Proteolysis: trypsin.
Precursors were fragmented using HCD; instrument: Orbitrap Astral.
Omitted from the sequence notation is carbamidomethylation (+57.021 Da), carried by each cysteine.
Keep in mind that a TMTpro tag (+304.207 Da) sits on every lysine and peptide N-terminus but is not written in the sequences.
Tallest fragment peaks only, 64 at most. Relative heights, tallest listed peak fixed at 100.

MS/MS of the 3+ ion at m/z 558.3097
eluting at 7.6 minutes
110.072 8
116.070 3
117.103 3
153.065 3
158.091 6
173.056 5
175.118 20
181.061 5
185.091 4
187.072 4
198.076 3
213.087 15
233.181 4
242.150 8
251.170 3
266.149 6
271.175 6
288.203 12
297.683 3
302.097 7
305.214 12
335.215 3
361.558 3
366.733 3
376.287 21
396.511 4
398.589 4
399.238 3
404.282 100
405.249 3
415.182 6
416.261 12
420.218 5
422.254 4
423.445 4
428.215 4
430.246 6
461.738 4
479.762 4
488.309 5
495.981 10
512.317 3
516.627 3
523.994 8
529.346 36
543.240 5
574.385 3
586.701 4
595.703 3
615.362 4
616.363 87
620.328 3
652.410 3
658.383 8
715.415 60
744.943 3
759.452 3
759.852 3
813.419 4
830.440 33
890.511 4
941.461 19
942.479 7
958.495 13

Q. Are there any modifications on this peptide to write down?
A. No.

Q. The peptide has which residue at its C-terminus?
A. R, arginine.

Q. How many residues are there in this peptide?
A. Length: 12 residues.

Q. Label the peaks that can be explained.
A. 175.118 = y_1 +R, 288.203 = y_2 +L, 416.261 = y_3 +Q, 529.346 = y_4 +L, 658.383 = y_5 +E, 715.415 = y_6 +G, 830.440 = y_7 +D, 958.495 = y_8 +Q, 404.282 = b_1 +V, 616.363 = b_3 +PD, 158.091 = y_1-NH3, 271.175 = y_2-NH3, 399.238 = y_3-NH3, 512.317 = y_4-NH3, 941.461 = y_8-NH3, 376.287 = a_1, 173.056 = int(DG), 185.091 = int(PD-CO), 187.072 = int(GE), 213.087 = int(PD), 242.150 = int(LQ), 302.097 = int(DGE), 415.182 = int(DGEL), 428.215 = int(GELQ), 305.214 = whole tag

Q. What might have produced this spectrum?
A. VPDVQDGELQLR (confidence 0.99)

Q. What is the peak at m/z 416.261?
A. m/z 416.261 is identified as y_3, representing the last 3 residues (QLR), charge 1+.

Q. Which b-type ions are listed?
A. b1 and b3.